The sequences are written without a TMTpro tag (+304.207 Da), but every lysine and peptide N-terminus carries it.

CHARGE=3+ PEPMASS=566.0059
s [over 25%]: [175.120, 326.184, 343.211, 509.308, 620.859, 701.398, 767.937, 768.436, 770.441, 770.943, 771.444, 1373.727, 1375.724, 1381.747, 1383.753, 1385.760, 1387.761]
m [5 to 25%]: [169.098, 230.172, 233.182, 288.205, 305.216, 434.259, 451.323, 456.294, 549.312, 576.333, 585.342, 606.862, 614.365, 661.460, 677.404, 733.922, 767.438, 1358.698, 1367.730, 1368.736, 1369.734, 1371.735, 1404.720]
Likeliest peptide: EKESSAIPAR
Match probability: 0.99
PTMs: only the fixed ones; Elemental formula: C61[13C]14H128N16[15N]4O23; Share of listed intensity explained: 26%; Cleavages seen: 7 of 9; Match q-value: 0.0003; Source protein: GRIP1-associated protein 1 (Gripap1, Q8VD04); Residues whose order the peaks leave open: K2-E3, P8-A9
Matched peaks: 175.120 [y1], 343.211 [y3], 456.294 [y4], 614.365 [y6], 701.398 [y7], 434.259 [b1], 585.342 [b5 2+], 620.859 [b6 2+], 677.404 [b7 2+], 326.184 [y3-NH3], 576.333 [b5-H2O 2+], 305.216 [cleaved tag]

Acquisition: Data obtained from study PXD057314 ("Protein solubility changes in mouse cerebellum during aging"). The sample comes from Mus musculus. Experimental condition: run type: fraction series; material: cerebellum; fraction: 64. Protease for the digest: trypsin. Acquisition: HCD on Orbitrap Exploris 480.